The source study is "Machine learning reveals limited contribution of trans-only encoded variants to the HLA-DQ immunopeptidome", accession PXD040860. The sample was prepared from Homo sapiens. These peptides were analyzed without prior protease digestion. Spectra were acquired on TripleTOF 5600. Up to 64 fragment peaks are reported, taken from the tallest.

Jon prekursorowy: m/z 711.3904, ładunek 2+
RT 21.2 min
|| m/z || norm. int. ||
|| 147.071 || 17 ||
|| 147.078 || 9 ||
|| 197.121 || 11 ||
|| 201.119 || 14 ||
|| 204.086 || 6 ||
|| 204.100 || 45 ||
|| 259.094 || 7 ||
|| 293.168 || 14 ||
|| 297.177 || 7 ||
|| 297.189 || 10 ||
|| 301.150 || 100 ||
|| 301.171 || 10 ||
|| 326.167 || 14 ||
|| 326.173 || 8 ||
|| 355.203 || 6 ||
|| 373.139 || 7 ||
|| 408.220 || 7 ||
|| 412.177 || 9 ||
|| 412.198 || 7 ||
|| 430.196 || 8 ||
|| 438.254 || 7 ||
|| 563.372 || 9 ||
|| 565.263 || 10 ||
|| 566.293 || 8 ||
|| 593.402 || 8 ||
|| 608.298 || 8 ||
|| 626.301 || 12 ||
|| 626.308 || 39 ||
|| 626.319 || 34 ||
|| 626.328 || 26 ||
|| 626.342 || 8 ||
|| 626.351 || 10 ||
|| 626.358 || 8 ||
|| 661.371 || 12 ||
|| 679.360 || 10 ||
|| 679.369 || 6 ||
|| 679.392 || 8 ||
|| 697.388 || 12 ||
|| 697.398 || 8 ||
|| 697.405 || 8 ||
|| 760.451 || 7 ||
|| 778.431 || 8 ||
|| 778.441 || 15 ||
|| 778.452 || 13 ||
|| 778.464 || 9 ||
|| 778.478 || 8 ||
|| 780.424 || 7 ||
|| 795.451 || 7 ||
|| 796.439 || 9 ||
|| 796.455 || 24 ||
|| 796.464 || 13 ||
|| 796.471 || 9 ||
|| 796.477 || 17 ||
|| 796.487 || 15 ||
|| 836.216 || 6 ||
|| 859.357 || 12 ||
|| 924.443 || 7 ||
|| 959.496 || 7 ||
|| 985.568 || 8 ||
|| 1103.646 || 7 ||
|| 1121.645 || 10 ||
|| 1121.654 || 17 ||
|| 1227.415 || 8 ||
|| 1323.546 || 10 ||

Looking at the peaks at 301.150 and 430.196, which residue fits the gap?
The separation is 129.046, consistent with glutamate (E) at residue mass 129.043.

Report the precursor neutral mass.
(m/z − 1.00728) × 2 = 1420.766 Da.

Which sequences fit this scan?
GPAVLTSAVPVEPGQ (confidence 99%)

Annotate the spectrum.
147.078 is y(1), 204.100 is y(2), 301.150 is y(3), 430.196 is y(4), 626.319 is y(6), 796.439 is y(8), 626.351 is b(7), 697.388 is b(8), 796.455 is b(9), 1121.645 is b(12), 412.177 is y(4)-H2O, 608.298 is y(6)-H2O, 778.431 is y(8)-H2O, 679.369 is b(8)-H2O, 778.441 is b(9)-H2O, 1103.646 is b(12)-H2O, 326.173 is internal-PVE, 355.203 is internal-SAVP

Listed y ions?
y1, y2, y3, y4, y6 and y8.

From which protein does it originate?
Agrin (AGRN, O00468), residues 1439 to 1453.